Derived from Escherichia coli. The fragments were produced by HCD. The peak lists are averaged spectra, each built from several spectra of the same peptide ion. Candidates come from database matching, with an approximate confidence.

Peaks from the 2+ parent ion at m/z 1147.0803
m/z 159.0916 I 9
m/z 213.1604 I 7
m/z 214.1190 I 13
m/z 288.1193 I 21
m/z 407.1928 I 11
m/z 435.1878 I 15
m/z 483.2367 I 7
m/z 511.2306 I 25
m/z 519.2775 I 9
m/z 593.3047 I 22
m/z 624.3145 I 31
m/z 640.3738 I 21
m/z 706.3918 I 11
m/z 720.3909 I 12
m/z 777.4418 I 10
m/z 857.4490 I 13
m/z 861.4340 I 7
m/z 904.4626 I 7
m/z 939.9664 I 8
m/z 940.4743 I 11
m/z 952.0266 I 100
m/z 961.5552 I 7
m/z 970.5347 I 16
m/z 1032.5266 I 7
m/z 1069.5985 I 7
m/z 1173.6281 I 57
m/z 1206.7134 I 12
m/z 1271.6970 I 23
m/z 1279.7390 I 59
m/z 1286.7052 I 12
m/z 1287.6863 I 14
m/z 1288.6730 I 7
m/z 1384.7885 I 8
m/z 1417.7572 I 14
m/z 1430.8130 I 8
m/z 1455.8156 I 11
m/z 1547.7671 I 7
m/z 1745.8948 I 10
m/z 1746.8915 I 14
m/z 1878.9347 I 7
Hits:
* TADFIN(deam)NVMIPDALAIGQFNK - 55%
* TADFINN(deam)VMIPDALAIGQFNK - 45%
The site of the modification is ambiguous.
Taxon: Escherichia coli
Annotation (top candidate): b3 = 288.1193, a4 = 407.1928, b4 = 435.1878, y5 = 593.3047, y6 = 706.3918, y9 = 961.5552, y11 = 1173.6281, y12 = 1286.7052, y13 = 1417.7572, y16 = 1745.8948, y16 13C = 1746.8915